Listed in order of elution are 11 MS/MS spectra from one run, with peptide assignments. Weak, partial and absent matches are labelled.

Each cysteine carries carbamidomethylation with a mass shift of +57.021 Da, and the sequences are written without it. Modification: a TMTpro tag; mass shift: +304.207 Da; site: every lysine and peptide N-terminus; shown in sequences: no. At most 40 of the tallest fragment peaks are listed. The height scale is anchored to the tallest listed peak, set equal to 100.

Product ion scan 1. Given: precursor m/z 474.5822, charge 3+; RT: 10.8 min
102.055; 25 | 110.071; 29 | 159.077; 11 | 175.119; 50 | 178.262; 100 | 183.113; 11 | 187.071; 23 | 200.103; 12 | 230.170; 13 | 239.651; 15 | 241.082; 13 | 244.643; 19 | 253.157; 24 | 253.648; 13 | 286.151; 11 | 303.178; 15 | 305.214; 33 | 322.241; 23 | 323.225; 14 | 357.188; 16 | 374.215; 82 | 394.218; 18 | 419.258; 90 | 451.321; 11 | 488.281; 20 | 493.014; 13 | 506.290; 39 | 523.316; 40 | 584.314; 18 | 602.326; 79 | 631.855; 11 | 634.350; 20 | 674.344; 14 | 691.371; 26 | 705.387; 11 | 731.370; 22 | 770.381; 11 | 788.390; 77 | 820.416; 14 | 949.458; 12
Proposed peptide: NSQGEEVAQR
Probability correct: 99%
Marked peaks:
imm E	102.06
int(GE-CO)	159.08
y1	175.12
int(GE)	187.07
int(AQ)	200.10
y2-NH3	286.15
y2	303.18
tag ion	305.21
y3-NH3	357.19
y3	374.22
b1	419.26
b2-H2O	488.28
b2	506.29
y5-H2O	584.31
y5	602.33
b3	634.35
b4-NH3	674.34
b4	691.37
y6	731.37
y7-H2O	770.38
y7	788.39
b5	820.42
b6	949.46

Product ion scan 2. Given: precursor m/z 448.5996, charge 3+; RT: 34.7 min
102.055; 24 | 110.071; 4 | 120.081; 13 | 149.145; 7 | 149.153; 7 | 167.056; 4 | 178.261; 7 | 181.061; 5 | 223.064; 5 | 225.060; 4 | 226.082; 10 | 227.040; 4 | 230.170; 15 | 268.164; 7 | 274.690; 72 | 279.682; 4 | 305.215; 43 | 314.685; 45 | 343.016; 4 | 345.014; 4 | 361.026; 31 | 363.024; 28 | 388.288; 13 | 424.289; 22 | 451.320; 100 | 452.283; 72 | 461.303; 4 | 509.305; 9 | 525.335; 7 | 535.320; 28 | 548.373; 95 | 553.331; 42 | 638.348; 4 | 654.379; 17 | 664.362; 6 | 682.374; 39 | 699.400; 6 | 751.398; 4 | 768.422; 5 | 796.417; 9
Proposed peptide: SPYSGPK
Probability correct: 65%
Marked peaks:
y2^2	274.69
tag ion	305.22
y1	451.32
a2	461.30
y2	548.37
a5	768.42
b5	796.42

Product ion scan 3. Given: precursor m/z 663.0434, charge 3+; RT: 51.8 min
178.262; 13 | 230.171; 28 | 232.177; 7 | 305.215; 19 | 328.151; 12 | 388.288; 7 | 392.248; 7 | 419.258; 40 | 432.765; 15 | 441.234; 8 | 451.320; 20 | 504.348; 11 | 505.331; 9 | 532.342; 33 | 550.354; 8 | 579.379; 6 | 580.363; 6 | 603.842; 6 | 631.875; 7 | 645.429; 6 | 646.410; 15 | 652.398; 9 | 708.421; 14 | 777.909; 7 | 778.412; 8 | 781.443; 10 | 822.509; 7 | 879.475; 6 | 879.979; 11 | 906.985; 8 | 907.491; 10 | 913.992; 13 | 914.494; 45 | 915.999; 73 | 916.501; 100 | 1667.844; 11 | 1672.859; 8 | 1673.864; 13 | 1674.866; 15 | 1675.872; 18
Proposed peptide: SLFEQVDREQK
Probability correct: 90%
Marked peaks:
tag ion	305.22
b1	392.25
y4^2	432.77
y1	451.32
b2	505.33
y2	579.38
y7^2	603.84
b3	652.40
y3	708.42
b4	781.44

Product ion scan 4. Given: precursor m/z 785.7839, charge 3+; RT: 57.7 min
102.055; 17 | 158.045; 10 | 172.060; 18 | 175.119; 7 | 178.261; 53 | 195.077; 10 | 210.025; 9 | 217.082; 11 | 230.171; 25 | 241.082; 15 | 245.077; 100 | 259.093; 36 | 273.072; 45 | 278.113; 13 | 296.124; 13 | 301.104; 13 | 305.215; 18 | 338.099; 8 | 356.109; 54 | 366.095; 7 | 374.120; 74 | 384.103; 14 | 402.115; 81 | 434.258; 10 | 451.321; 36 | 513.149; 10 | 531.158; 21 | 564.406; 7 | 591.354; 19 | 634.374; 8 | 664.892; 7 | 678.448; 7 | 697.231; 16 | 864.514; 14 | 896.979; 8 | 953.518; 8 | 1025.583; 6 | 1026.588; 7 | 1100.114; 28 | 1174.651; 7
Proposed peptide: ETVKDFYGENIK
Probability correct: 90%
Marked peaks:
imm E	102.06
tag ion	305.22
b1	434.26
y1	451.32
y2	564.41
b5^2	591.35
b3	634.37
b6^2	664.89
y3	678.45
y5	864.51
y7	1174.65

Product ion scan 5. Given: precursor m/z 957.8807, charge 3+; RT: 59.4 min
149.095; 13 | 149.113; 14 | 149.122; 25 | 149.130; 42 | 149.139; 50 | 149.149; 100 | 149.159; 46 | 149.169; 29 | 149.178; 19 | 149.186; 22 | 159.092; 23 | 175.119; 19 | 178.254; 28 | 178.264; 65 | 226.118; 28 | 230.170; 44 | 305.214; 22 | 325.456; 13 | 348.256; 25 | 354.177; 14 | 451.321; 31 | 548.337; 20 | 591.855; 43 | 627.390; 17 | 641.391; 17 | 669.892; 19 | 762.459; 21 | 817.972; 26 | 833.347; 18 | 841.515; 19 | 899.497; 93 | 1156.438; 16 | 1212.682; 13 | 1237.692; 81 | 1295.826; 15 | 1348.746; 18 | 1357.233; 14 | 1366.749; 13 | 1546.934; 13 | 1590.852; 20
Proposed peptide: ASKEASVGPAQPQLPAVLQESR
Probability correct: 90%
Marked peaks:
y1	175.12
int(GPA)	226.12
tag ion	305.21
a1	348.26
int(QPQ)	354.18
b5^2	548.34
b6^2	591.86
b7^2	641.39
b8^2	669.89
b11^2	817.97
y8	899.50
y11	1237.69
y15	1590.85

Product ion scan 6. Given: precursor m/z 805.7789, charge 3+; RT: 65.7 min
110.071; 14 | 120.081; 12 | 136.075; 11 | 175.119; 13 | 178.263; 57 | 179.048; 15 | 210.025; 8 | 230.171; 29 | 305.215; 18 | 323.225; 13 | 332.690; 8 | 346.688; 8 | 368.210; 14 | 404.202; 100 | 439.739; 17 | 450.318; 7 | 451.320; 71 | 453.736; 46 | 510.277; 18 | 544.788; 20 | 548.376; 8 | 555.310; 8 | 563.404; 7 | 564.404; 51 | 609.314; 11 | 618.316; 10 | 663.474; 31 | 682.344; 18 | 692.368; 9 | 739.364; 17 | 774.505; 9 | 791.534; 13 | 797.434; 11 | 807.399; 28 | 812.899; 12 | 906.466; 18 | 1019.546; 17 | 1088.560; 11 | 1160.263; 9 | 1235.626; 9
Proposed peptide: YSHDVLSEQNFQVLK
Probability correct: 99%
Marked peaks:
imm H	110.07
imm F	120.08
imm Y	136.08
tag ion	305.22
b3^2	346.69
b4^2	404.20
y1	451.32
b5^2	453.74
b6^2	510.28
b7-H2O^2	544.79
b2	555.31
y2	564.40
b8-H2O^2	609.31
b8^2	618.32
y3	663.47
b9^2	682.34
b3	692.37
b10^2	739.36
y4-NH3	774.51
y4	791.53
b4	807.40
b11^2	812.90
b5	906.47
b6	1019.55
b8	1235.63

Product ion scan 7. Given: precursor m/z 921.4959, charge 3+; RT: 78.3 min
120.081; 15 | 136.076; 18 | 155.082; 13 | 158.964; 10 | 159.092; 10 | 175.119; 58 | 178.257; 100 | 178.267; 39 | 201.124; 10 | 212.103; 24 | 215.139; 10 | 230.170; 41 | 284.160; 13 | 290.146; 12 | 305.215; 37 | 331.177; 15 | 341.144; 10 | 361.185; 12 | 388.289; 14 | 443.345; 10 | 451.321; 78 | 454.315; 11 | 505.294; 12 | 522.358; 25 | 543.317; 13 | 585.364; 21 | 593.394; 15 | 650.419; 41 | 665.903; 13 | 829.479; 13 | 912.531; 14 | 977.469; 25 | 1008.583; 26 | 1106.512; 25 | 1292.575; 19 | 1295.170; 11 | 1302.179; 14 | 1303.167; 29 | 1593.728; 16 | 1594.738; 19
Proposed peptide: GKLFDSTIADEGTWTLEDR
Probability correct: 90%
Marked peaks:
imm F	120.08
imm W	159.09
y1	175.12
y2	290.15
tag ion	305.22
b3^2	454.32
b5^2	585.36
y8	977.47
y9	1106.51
y11	1292.58
y14	1593.73
y14 iso1	1594.74

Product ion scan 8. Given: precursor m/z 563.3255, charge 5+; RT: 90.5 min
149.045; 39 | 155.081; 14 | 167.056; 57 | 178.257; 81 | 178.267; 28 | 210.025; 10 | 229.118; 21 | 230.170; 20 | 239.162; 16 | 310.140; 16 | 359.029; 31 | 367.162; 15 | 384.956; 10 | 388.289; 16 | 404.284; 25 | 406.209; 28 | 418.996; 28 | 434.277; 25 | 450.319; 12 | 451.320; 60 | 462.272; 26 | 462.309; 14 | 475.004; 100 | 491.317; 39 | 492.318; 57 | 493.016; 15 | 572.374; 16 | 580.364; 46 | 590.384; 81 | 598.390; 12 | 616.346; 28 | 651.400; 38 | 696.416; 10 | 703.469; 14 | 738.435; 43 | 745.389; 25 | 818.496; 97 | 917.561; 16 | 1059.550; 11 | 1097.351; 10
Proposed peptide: VSVLDVPGPPGPIEISNVSAEK
Probability correct: 90%
Marked peaks:
b1	404.28
int(PGPPG)	406.21
y1	451.32
int(PPGPI)	462.27
b2	491.32
b3-H2O	572.37
y2	580.36
b3	590.38
y3	651.40
b4	703.47
y4	738.44
b5	818.50
b6	917.56

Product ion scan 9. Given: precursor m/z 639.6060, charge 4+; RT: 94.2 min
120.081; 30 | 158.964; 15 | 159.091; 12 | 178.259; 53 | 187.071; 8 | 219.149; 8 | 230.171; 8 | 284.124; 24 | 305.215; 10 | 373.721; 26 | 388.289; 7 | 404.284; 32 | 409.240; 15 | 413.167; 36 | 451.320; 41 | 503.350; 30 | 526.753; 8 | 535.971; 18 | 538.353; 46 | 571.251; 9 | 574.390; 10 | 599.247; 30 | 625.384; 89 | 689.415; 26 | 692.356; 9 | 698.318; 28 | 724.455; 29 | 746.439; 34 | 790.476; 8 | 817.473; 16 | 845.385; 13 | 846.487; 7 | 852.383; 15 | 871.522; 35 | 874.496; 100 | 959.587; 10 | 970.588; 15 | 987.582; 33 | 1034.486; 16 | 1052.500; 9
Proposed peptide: VVADGAGLPGEEWVFVSSK
Probability correct: 99%
Marked peaks:
imm F	120.08
imm W	159.09
int(AD)	187.07
int(PGE)	284.12
tag ion	305.22
b1	404.28
int(PGEE)	413.17
y1	451.32
b2	503.35
y2	538.35
b3	574.39
int(PGEEW)	599.25
y3	625.38
b4	689.42
int(PGEEWV)	698.32
y4	724.46
b5	746.44
b6	817.47
y5	871.52
b7	874.50
a8	959.59
y6	970.59
b8	987.58

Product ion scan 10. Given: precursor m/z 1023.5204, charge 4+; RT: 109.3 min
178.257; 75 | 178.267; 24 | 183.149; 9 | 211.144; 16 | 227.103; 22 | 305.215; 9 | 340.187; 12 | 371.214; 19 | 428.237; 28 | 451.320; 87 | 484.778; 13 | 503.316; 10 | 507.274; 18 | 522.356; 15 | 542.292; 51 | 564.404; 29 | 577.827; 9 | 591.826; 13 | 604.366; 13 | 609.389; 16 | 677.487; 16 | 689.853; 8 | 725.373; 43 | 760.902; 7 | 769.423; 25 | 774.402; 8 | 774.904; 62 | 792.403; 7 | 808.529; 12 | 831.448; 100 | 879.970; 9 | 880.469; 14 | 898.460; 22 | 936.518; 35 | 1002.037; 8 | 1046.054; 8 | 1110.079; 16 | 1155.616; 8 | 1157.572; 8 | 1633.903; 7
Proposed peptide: SDLRPGSTMEAVLPIMSQFPEIETCVECSAK
Probability correct: 90%
Marked peaks:
int(LP-CO)	183.15
int(LP)	211.14
int(PE)	227.10
tag ion	305.22
int(PEI)	340.19
y1	451.32
b2	507.27
y2	522.36
y3	609.39
b10^2	689.85
b11^2	725.37
y4	769.42
b12^2	774.90
b13^2	831.45
b14^2	879.97
b14^2 iso1	880.47
y5	898.46
b15^2	936.52
b16^2	1002.04
y7	1157.57

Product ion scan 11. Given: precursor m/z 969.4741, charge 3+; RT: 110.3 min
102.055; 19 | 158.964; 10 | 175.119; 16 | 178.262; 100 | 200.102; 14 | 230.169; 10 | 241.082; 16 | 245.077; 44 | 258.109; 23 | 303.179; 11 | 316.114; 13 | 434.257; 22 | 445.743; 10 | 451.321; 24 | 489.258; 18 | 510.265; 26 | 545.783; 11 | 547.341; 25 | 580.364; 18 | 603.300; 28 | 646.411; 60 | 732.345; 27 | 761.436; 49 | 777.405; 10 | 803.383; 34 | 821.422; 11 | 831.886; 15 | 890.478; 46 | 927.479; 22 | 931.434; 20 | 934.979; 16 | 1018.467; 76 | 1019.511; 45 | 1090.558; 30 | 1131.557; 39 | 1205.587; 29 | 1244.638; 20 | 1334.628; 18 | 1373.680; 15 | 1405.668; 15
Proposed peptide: ELVDEEADEAQELLSQAENWQR
Probability correct: 99%
Marked peaks:
imm E	102.06
y1	175.12
int(AQ)	200.10
int(DE)	245.08
int(QE)	258.11
y2	303.18
int(EAD)	316.11
b1	434.26
y3	489.26
b2	547.34
y4	603.30
b3	646.41
y5	732.35
b4	761.44
y6	803.38
b5	890.48
y7	931.43
y8	1018.47
b7	1090.56
y9	1131.56
b8	1205.59
y10	1244.64
b9	1334.63
y11	1373.68
b10	1405.67

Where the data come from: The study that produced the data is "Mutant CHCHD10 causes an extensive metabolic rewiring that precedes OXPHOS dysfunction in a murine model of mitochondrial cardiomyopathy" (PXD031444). The origin of the sample is Mus musculus. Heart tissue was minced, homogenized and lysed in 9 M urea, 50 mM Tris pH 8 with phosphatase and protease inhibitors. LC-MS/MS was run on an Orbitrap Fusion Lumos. Enzyme used for proteolysis: trypsin. Fragmentation by HCD; spectra measured on Orbitrap Fusion Lumos.